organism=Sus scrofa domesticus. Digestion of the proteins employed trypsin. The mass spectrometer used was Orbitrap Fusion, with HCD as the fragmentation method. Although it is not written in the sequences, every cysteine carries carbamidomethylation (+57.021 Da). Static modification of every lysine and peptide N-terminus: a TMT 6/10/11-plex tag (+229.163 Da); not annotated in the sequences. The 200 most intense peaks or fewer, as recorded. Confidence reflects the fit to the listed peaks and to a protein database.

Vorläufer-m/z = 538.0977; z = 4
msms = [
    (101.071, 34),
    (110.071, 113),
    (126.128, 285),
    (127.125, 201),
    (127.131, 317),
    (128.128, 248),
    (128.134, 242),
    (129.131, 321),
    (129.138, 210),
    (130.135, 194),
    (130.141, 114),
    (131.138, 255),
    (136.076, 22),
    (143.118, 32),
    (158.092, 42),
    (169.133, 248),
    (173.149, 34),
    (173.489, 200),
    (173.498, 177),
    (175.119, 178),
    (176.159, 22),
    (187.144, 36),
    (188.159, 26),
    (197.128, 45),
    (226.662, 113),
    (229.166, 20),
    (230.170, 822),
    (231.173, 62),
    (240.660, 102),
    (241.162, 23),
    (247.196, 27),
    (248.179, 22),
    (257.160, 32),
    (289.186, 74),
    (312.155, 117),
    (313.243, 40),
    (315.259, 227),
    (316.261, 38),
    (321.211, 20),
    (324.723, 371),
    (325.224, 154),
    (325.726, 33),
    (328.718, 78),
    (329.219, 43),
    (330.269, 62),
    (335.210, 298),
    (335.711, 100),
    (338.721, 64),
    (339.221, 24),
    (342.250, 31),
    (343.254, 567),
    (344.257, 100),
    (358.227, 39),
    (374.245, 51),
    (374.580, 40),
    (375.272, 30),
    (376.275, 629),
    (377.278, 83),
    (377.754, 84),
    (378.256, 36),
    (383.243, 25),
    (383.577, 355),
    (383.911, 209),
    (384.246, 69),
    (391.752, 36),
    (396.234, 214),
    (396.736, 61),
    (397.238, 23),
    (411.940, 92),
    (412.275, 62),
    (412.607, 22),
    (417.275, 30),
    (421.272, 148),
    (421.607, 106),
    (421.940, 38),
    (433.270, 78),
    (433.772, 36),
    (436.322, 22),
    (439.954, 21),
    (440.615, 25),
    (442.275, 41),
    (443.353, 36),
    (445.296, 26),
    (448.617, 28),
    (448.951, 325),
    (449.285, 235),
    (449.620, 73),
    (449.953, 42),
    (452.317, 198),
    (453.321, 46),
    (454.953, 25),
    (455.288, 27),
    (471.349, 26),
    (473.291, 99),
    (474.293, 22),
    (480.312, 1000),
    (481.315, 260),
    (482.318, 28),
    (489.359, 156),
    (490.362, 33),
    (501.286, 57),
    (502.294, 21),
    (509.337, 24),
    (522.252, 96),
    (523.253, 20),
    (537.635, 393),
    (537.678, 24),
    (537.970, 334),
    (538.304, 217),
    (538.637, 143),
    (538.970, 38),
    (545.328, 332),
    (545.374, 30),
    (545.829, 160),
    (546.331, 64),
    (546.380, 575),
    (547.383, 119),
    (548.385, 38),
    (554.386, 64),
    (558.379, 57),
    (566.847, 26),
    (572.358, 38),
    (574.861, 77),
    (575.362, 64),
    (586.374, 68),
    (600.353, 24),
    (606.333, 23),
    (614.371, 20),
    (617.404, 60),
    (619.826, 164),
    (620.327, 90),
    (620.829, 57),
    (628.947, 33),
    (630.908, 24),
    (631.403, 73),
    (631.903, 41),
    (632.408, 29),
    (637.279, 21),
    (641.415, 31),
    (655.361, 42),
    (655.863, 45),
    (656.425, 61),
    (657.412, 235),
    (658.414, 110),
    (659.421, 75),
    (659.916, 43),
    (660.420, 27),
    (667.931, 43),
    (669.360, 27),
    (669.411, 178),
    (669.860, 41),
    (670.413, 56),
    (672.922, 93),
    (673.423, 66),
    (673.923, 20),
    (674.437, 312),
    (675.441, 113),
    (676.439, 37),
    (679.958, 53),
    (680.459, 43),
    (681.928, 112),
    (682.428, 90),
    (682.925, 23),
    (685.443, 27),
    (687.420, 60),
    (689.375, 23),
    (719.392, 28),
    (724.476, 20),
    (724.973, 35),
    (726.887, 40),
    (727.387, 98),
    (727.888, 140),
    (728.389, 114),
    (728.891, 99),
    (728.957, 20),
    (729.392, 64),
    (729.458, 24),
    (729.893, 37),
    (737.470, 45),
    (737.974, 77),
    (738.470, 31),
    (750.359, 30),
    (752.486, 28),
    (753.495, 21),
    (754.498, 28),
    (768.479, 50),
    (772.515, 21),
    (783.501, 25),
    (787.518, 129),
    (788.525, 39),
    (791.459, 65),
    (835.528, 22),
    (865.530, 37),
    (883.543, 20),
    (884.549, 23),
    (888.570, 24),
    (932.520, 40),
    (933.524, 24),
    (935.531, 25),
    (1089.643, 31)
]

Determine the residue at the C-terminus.
The residue is lysine (K).

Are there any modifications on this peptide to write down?
No, nothing to report.

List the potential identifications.
IHPVDKLTIQGLK, probability 99%

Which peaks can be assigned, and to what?
376.275 -> y(1), 489.359 -> y(2), 546.380 -> y(3), 674.437 -> y(4), 787.518 -> y(5), 888.570 -> y(6), 679.958 -> y(8) 2+, 737.470 -> y(9) 2+, 835.528 -> y(11) 2+, 343.254 -> b(1), 480.312 -> b(2), 240.660 -> b(2) 2+, 289.186 -> b(3) 2+, 338.721 -> b(4) 2+, 791.459 -> b(5), 396.234 -> b(5) 2+, 574.861 -> b(6) 2+, 383.577 -> b(6) 3+, 631.403 -> b(7) 2+, 421.272 -> b(7) 3+, 681.928 -> b(8) 2+, 454.953 -> b(8) 3+, 471.349 -> y(2)-H2O, 656.425 -> y(4)-H2O, 657.412 -> y(4)-NH3, 728.957 -> y(9)-NH3 2+, 672.922 -> b(8)-H2O 2+, 729.458 -> b(9)-H2O 2+, 315.259 -> a(1), 452.317 -> a(2), 169.133 -> int(PV-CO), 197.128 -> int(PV), 312.155 -> int(PVD), 445.296 -> int(DK-CO), 473.291 -> int(DK), 572.358 -> int(VDK), 586.374 -> int(DKL), 669.411 -> int(PVDK), 685.443 -> int(VDKL), 687.420 -> int(DKLT), 883.543 -> int(PVDKLT), 101.071 -> imm(Q), 110.071 -> imm(H), 230.170 -> tag ion, 126.128 -> reporter ion, 127.125 -> reporter ion, 127.131 -> reporter ion, 128.128 -> reporter ion, 128.134 -> reporter ion, 129.131 -> reporter ion, 129.138 -> reporter ion, 130.135 -> reporter ion, 130.141 -> reporter ion, 131.138 -> reporter ion, 231.173 -> tag ion M+1, 241.162 -> b(2) 2+ M+1, 316.261 -> a(1) M+1, 339.221 -> b(4) 2+ M+1, 344.257 -> b(1) M+1, 377.278 -> y(1) M+1, 383.911 -> b(6) 3+ M+1, 384.246 -> b(6) 3+ M+2, 396.736 -> b(5) 2+ M+1, 397.238 -> b(5) 2+ M+2, 421.607 -> b(7) 3+ M+1, 421.940 -> b(7) 3+ M+2, 453.321 -> a(2) M+1, 455.288 -> b(8) 3+ M+1, 474.293 -> int(DK) M+1, 481.315 -> b(2) M+1, 482.318 -> b(2) M+2, 490.362 -> y(2) M+1, 547.383 -> y(3) M+1, 548.385 -> y(3) M+2, 575.362 -> b(6) 2+ M+1, 631.903 -> b(7) 2+ M+1, 632.408 -> b(7) 2+ M+2, 658.414 -> y(4)-NH3 M+1, 659.421 -> y(4)-NH3 M+2, 660.420 -> y(4)-NH3 M+3, 670.413 -> int(PVDK) M+1, 673.423 -> b(8)-H2O 2+ M+1, 673.923 -> b(8)-H2O 2+ M+2, 675.441 -> y(4) M+1, 676.439 -> y(4) M+2, 680.459 -> y(8) 2+ M+1, 682.428 -> b(8) 2+ M+1, 682.925 -> b(8) 2+ M+2, 737.974 -> y(9) 2+ M+1, 738.470 -> y(9) 2+ M+2, 788.525 -> y(5) M+1, 884.549 -> int(PVDKLT) M+1

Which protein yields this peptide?
Aconitate hydratase, mitochondrial (ACO2, P16276), residues 718 to 730; number of other genes with the same peptide: 7.

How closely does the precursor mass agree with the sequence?
The calculated m/z is 538.0974, so the error is +0.7 ppm.